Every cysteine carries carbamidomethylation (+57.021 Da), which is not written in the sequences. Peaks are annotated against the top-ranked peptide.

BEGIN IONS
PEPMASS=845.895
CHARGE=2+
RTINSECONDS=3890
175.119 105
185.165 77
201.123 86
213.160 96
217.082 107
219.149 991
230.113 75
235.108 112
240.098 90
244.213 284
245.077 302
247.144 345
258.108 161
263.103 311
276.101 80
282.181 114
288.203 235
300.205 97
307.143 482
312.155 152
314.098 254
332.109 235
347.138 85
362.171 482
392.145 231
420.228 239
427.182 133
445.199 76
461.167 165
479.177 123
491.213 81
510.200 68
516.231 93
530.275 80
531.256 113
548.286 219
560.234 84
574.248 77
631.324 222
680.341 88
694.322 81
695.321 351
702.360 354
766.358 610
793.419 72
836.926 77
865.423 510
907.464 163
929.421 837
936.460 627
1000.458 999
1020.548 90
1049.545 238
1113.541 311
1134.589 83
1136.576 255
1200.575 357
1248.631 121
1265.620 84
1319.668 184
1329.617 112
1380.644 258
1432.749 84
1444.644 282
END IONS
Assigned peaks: y2 +CK at 307.143 | y3 +L at 420.228 | y4 +Q at 548.286 | y5 +M[+15.9949] at 695.321 | y6 +A at 766.358 | y7 +Y at 929.421 | y8 +A at 1000.458 | y9 +L at 1113.541 | y10 +S at 1200.575 | y11 +E at 1329.617 | y12 +D at 1444.644 | b2 +VF at 247.144 | b3 +D at 362.171 | b4 +E at 491.213 | y4-H2O at 530.275 | y4-NH3 at 531.256 | y5-CH4SO at 631.324 | y6-CH4SO at 702.360 | y7-CH4SO at 865.423 | y8-CH4SO at 936.460 | y9-CH4SO at 1049.545 | y10-CH4SO at 1136.576 | y11-CH4SO at 1265.620 | y12-CH4SO at 1380.644 | b5-H2O at 560.234 | a2 at 219.149 | internal-SL at 201.123 | internal-ES at 217.082 | internal-AY at 235.108 | internal-DE at 245.077 | internal-FD at 263.103 | internal-M[+15.9949]Q at 276.101 | internal-DES-H2O at 314.098 | internal-DES at 332.109 | internal-AM[+15.9949]Q at 347.138 | internal-FDE at 392.145 | internal-FDES at 479.177 | internal-YAM[+15.9949]Q at 510.200
Likeliest peptide: VFDESLAYAM[+15.9949]QLCK (confidence 0.99)
Modified residues: oxidation on M10 | Formula: C74H115N17O24S2 | Calculated monoisotopic mass: 1689.7742 Da | Share of listed intensity explained: 79% | Bond coverage: 11 of 13 | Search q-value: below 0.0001 | Precursor neutral mass: 1689.775 Da | Order not shown by the fragments: V1-F2, C13-K14

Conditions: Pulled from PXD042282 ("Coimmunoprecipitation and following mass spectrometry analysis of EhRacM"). The sample was prepared from Entamoeba histolytica HM-1:IMSS. Proteins were digested with trypsin. The measurements were made on Orbitrap Fusion Lumos.